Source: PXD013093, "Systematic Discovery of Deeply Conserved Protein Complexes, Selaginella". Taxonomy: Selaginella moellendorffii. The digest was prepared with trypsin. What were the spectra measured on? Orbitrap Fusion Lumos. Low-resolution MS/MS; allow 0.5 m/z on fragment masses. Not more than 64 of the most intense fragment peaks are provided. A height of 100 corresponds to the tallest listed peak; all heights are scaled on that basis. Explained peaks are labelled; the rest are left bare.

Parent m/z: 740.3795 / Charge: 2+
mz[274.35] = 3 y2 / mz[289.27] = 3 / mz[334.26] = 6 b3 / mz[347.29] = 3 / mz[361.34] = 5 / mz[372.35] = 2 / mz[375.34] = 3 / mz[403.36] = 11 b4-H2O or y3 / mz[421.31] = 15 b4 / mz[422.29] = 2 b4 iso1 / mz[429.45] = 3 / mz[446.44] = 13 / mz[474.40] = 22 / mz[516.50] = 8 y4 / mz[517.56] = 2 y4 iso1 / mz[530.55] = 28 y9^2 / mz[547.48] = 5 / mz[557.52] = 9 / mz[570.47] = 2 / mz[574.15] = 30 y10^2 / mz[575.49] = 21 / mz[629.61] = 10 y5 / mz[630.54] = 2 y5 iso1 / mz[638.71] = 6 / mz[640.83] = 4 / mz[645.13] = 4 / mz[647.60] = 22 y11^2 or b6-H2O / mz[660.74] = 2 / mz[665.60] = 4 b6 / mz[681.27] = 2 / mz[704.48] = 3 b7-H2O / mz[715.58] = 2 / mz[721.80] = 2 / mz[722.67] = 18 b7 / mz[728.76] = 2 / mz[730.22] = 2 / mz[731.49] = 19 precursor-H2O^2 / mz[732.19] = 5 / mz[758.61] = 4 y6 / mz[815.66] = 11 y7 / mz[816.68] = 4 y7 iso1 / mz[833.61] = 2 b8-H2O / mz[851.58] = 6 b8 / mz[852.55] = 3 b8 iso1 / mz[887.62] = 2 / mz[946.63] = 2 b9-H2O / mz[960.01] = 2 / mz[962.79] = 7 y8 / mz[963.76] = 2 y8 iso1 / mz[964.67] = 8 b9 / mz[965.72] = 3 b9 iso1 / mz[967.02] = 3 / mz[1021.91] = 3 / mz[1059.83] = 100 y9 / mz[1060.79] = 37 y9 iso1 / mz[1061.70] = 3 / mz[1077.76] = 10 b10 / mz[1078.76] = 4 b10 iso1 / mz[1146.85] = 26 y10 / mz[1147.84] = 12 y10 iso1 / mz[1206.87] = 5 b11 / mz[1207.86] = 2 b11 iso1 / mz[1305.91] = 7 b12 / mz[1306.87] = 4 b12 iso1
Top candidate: DAFSPFGEIIEVR - 0.99
Mods: none; Chemical formula: C68H102N16O21; Explained intensity: 77%; Bonds covered: 10 of 12; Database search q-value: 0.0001; Protein match: RRM domain-containing protein (SELMODRAFT_128832, D8R018); Position in protein: 55-67; Taxon: Selaginella moellendorffii; Neutral mass: 1478.744 Da; Stretches of unproven order: D1-F3